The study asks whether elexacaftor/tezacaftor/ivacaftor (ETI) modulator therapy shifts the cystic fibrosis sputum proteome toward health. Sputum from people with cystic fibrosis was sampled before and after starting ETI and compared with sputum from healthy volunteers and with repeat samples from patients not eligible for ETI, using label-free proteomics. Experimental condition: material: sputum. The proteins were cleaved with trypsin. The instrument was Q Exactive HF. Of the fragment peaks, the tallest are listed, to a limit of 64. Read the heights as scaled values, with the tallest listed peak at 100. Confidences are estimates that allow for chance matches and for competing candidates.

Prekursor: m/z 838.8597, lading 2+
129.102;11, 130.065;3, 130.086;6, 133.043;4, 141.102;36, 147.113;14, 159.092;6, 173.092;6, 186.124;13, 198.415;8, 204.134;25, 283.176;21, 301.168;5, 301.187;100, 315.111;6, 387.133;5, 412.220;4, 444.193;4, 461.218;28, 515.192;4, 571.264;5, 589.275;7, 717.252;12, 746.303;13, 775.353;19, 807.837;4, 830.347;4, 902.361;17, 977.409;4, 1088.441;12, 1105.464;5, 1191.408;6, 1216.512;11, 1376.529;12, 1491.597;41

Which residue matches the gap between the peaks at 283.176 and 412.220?
It works out to 129.044, which fits glutamate (E) (residue mass 129.043).

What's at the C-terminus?
K, that is, lysine.

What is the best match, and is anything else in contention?
(+57.02)-KPEC(+57.02)QSDWQC(+57.02)PGK, 85%; K(+57.02)PEC(+57.02)QSDWQC(+57.02)PGK, 5%
Too few site-determining ions to place the modification firmly.

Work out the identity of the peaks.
[(301.187, "y3"), (1491.597, "y12"), (461.218, "y4"), (204.134, "y2"), (283.176, "b2"), (775.353, "y6"), (902.361, "b7"), (147.113, "y1"), (186.124, "b1"), (746.303, "y12 2+"), (1088.441, "b8"), (717.252, "int(PEC(+57.02)QSD)"), (1376.529, "b10"), (129.102, "y1-H2O"), (1216.512, "b9"), (589.275, "y5"), (159.092, "Imm-W"), (315.111, "int(C(+57.02)PG)"), (130.086, "y1-NH3"), (387.133, "int(PEC(+57.02))"), (1105.464, "y9"), (977.409, "y8"), (133.043, "Imm-C(cam)"), (830.347, "p-NH3 2+"), (515.192, "int(PEC(+57.02)Q)"), (444.193, "y4-NH3"), (412.220, "b3")]

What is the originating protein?
Antileukoproteinase (SLPI, P03973), residues 48 to 60.

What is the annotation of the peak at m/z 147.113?
The peak at m/z 147.113 is the ion y1, which here means the last residue (K), charge 1+.

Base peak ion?
mz=301.187; ion=y3; description=the last 3 residues (PGK), charge 1+